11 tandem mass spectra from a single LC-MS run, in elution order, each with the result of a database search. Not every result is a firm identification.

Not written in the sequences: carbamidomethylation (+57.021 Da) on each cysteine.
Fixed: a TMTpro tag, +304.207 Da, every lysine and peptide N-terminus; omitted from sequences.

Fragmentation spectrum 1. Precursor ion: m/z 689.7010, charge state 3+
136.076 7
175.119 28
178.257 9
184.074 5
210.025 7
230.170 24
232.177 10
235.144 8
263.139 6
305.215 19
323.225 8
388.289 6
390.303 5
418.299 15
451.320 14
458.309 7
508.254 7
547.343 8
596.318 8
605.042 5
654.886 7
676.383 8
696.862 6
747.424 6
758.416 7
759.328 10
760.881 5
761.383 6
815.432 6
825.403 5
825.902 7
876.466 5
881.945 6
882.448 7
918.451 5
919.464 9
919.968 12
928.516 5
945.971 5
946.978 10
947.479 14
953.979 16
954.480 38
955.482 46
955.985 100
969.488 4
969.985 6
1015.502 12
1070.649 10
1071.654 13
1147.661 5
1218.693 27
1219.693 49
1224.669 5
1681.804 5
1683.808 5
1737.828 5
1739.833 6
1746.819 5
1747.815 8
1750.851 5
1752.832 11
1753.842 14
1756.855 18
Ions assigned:
175.119: y1
759.328: y7
596.318: y8^2
760.881: y11^2
825.403: y12^2
418.299: b1
547.343: b2
676.383: b3
747.424: b4
876.466: b5
654.886: b6^2
390.303: a1
305.215: tag ion
761.383: y11^2+i
825.902: y12^2+i
Peptide: LEEAEKAAD(-h2o)ESER
ID confidence: 0.35
Runners-up: LEEAEKAADES(-h2o)ER, probability 0.20; LEEAEKAADESE(-h2o)R, probability 0.15; LEEAEKAADE(-h2o)SER, probability 0.15
These differ only in where the modification sits.

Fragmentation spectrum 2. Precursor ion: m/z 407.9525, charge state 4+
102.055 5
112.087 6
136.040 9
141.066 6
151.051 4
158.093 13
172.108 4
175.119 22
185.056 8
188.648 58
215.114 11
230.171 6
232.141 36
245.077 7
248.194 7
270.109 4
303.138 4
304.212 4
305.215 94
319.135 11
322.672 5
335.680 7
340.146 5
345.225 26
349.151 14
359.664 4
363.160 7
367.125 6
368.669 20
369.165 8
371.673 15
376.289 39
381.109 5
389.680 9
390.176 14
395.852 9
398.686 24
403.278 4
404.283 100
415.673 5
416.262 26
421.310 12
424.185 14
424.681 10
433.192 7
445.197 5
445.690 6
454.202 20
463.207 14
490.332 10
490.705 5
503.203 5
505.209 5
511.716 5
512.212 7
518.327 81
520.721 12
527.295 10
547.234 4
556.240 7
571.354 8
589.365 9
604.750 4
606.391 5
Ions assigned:
175.119: y1
232.141: y2
345.225: y3
416.262: y4
349.151: y7^2
398.686: y8^2
463.207: y9^2
520.721: y10^2
556.240: y11^2
404.283: b1
518.327: b2
589.365: b3
158.093: y1-NH3
215.114: y2-NH3
340.146: y7-H2O^2
389.680: y8-H2O^2
390.176: y8-NH3^2
454.202: y9-H2O^2
511.716: y10-H2O^2
512.212: y10-NH3^2
547.234: y11-H2O^2
604.750: y12-NH3^2
571.354: b3-H2O
376.289: a1
490.332: a2
245.077: internal-DE
381.109: internal-VGGE(ca)
102.055: imm E
112.087: imm R-NH3
305.215: tag ion
Peptide: VNADEVGGEALGR, carrying a calcium ion in place of two protons (+37.947 Da) at an undetermined site
ID confidence: 0.90

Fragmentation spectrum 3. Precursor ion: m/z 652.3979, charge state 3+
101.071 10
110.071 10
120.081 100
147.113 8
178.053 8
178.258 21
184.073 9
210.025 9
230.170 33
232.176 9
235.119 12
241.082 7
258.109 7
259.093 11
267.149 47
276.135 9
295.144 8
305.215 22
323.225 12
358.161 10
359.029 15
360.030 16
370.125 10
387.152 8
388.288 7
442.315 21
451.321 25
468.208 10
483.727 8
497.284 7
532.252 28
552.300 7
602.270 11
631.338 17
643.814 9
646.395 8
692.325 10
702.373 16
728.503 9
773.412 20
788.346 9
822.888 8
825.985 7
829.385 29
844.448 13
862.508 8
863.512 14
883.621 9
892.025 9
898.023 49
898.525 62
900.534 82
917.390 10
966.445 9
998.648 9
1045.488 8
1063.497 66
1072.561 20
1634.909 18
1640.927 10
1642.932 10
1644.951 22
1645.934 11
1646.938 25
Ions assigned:
451.321: y1
883.621: y2
442.315: y2^2
998.648: y3
631.338: b4
702.373: b5
773.412: b6
844.448: b7
1072.561: b9
646.395: prec-H2O^3
305.215: tag ion
Peptide: SN(-nh3)AAAAALDKK
ID confidence: 0.35

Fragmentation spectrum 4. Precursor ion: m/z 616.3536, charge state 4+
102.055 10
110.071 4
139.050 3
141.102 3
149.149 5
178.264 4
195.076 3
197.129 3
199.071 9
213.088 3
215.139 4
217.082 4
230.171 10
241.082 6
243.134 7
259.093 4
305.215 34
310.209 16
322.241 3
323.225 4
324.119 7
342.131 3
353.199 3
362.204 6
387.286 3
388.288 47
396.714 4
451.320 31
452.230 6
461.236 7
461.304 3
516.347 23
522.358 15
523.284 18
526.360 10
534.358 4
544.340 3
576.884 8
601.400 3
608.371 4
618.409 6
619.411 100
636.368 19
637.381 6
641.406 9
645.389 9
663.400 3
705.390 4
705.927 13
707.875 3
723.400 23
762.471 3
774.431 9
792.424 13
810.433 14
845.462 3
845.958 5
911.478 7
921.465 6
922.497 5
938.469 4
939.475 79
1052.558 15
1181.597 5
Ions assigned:
451.320: y1
522.358: y2
619.411: y3
310.209: y3^2
526.360: y4^2
576.884: y5^2
641.406: y6^2
705.927: y7^2
762.471: y8^2
523.284: b1
636.368: b2
723.400: b3
810.433: b4
939.475: b5
1052.558: b6
1181.597: b7
922.497: b10^2
601.400: y3-H2O
705.390: b3-H2O
792.424: b4-H2O
921.465: b5-H2O
608.371: a2
911.478: a5
199.071: internal-SE-H2O
215.139: internal-EI-CO
217.082: internal-SE
241.082: internal-EE-H2O
243.134: internal-EI
259.093: internal-EE
516.347: internal-TK-H2O
534.358: internal-TK
645.389: internal-ETK-H2O
663.400: internal-ETK
102.055: imm E
305.215: tag ion
Peptide: W(diox)LSSEIEETKPAK
ID confidence: 0.90
Protein: NADH dehydrogenase [ubiquinone] 1 alpha subcomplex subunit 9, mitochondrial (Ndufa9, Q9DC69)

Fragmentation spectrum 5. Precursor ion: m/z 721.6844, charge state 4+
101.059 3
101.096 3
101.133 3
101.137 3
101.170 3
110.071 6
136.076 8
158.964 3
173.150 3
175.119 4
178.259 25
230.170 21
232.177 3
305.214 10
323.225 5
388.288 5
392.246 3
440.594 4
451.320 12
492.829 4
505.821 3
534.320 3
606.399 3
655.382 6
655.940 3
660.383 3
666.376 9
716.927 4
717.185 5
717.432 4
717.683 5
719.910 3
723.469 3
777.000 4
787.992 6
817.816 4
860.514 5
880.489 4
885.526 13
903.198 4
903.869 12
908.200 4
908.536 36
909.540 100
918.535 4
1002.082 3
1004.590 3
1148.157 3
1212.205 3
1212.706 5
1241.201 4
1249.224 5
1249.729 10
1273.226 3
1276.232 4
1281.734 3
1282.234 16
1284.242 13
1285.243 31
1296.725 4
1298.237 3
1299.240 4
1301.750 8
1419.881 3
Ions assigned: no ion series assigned
Peptide: unknown

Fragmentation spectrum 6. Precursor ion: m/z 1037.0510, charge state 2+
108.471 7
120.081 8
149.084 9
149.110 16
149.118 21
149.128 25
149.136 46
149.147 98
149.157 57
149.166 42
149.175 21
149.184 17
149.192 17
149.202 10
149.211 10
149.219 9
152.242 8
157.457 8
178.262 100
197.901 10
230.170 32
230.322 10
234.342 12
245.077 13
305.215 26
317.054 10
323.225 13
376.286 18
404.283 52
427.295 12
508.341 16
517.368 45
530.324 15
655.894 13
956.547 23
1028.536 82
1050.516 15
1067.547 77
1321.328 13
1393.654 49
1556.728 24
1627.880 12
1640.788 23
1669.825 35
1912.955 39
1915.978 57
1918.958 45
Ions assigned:
508.341: y2
1067.547: y6
1556.728: y10
1669.825: y11
404.283: b1
517.368: b2
1050.516: y6-NH3
376.286: a1
1028.536: prec-NH3^2
120.081: imm F
305.215: tag ion
Peptide: VLYPNDNFFEGK with a sodium ion in place of a proton (+21.982 Da); the site is not settled
ID confidence: 0.40

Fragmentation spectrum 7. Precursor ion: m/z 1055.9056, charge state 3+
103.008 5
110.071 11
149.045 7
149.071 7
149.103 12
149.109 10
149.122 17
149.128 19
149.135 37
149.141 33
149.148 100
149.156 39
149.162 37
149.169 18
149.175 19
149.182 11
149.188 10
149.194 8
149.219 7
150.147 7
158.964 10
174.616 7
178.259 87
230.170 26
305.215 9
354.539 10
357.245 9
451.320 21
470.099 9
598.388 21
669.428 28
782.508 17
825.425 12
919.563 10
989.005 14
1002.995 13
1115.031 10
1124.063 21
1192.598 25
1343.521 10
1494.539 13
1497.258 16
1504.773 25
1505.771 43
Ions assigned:
451.320: y1
598.388: y2
669.428: y3
782.508: y4
919.563: y5
1002.995: b12^2
1124.063: b14^2
1192.598: b15^2
110.071: imm H
305.215: tag ion
Peptide: YETEKNNGAGYFLEHLAFK, carrying a sodium ion in place of a proton (+21.982 Da) at an undetermined site
ID confidence: 0.40

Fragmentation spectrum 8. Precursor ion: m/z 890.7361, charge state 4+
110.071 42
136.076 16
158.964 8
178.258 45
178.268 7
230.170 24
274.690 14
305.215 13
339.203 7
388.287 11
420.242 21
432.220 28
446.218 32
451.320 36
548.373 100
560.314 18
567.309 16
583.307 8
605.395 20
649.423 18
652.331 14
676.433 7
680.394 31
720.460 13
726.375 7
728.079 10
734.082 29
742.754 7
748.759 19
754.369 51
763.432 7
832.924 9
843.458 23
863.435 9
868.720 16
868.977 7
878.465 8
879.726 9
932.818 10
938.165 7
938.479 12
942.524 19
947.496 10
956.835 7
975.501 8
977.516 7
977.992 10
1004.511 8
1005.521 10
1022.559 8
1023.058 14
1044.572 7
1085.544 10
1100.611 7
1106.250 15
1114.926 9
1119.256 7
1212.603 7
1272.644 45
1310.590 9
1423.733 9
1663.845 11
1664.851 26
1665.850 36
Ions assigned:
451.320: y1
548.373: y2
274.690: y2^2
649.423: y3
720.460: y4
763.432: y15^3
420.242: b1
567.309: b2
680.394: b3
843.458: b4
942.524: b5
1272.644: b8
977.992: b11^2
136.076: imm Y
305.215: tag ion
Peptide: DFIYVSQDPKDQLLLGPTYATPK and a calcium ion in place of two protons (+37.947 Da), position not fixed by the fragments
ID confidence: 0.90
Protein: Trifunctional enzyme subunit beta, mitochondrial (Hadhb, Q99JY0)

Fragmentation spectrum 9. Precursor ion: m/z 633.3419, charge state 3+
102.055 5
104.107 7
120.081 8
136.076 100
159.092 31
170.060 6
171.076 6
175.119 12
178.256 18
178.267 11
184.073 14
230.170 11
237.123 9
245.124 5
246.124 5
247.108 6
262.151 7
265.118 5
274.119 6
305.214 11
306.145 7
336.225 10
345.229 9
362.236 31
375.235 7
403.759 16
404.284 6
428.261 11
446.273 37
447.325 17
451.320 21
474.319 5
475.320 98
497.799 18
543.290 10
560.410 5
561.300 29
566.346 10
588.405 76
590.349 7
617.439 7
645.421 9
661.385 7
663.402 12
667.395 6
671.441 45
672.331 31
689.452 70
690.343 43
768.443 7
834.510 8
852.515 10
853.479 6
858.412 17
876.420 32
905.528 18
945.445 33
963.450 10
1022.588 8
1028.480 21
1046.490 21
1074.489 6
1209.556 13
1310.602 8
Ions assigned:
175.119: y1
262.151: y2
375.235: y3
446.273: y4
561.300: y5
690.343: y6
876.420: y7
945.445: y8
1046.490: y9
1209.556: y10
1310.602: y11
362.236: b1
475.320: b2
588.405: b3
689.452: b4
852.515: b5
1022.588: b7
245.124: y2-NH3
428.261: y4-H2O
543.290: y5-H2O
672.331: y6-H2O
858.412: y7-H2O
1028.480: y9-H2O
671.441: b4-H2O
834.510: b5-H2O
447.325: a2
560.410: a3
171.076: internal-TS(-h2o)
237.123: internal-TY-CO
247.108: internal-TY-H2O
265.118: internal-TY
102.055: imm E
136.076: imm Y
159.092: imm W
305.214: tag ion
Peptide: GLLTYTS(-h2o)WEDALSR
ID confidence: 0.50
Runners-up: GLLTYT(-h2o)SWEDALSR, probability 0.40
These differ only in where the modification sits.
Protein: NADH-ubiquinone oxidoreductase 75 kDa subunit, mitochondrial (Ndufs1, Q91VD9)

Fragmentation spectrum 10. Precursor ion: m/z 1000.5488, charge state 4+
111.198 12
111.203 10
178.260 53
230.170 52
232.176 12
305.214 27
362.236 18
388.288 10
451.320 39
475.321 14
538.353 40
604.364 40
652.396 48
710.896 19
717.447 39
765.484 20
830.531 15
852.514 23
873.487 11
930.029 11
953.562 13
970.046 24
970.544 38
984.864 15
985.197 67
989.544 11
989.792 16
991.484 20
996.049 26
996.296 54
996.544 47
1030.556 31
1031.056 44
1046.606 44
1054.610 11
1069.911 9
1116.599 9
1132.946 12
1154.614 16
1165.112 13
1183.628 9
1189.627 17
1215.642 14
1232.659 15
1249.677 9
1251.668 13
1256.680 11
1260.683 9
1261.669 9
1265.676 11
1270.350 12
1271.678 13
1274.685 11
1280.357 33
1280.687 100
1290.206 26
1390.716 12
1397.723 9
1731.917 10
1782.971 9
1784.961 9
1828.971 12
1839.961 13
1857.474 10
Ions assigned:
451.320: y1
538.353: y2
652.396: y3
765.484: y4
852.514: y5
953.562: y6
1054.610: y7
1782.971: y14
970.046: y15^2
1290.206: y21^2
985.197: y24^3
362.236: b1
475.321: b2
604.364: b3
717.447: b4
830.531: b5
1046.606: b7
710.896: b10^2
873.487: b13^2
930.029: b14^2
1031.056: b16^2
1280.687: b20^2
1116.599: b28^3
1154.614: b29^3
1183.628: b30^3
1232.659: y20-H2O^2
1165.112: b18-NH3^2
1215.642: b19-NH3^2
1271.678: b20-H2O^2
996.049: prec-H2O^4
996.296: prec-NH3^4
305.214: tag ion
970.544: y15^2+i
996.544: prec-NH3^4+i
Peptide: GLEILTDMSRPVQ(deam)LSDRETLLNSATTSLNSK
ID confidence: 0.90
Protein: T-complex protein 1 subunit delta (Cct4, P80315)

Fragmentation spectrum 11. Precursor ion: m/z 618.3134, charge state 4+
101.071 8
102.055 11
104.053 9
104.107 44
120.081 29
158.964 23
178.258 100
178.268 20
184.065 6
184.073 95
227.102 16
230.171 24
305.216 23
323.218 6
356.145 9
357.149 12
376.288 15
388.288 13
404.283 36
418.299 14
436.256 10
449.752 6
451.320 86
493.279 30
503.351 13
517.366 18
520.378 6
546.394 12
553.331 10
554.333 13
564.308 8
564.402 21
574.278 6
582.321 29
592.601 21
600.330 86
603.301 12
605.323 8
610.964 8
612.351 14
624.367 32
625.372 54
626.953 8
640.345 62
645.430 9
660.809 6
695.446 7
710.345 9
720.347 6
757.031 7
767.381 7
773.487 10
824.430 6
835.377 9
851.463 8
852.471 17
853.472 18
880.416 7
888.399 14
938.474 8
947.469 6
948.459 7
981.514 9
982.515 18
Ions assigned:
451.320: y1
564.402: y2
695.446: y3
603.301: y8^2
660.809: y9^2
710.345: y10^2
436.256: b1
493.279: b2
640.345: b3
824.430: b5
938.474: b6
546.394: y2-H2O
612.351: a3
104.053: imm M
120.081: imm F
305.216: tag ion
Peptide: MGFPSNIVDSAAENMIK with a calcium ion in place of two protons (+37.947 Da) (unlocalised)
ID confidence: 0.90
Protein: Succinate--CoA ligase [ADP-forming] subunit beta, mitochondrial (Sucla2, Q9Z2I9)

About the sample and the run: Biological source: Mus musculus. Experimental condition: material: heart. The proteins underwent trypsin digestion. The fragmentation method was HCD, and the measurements were made on Orbitrap Fusion Lumos.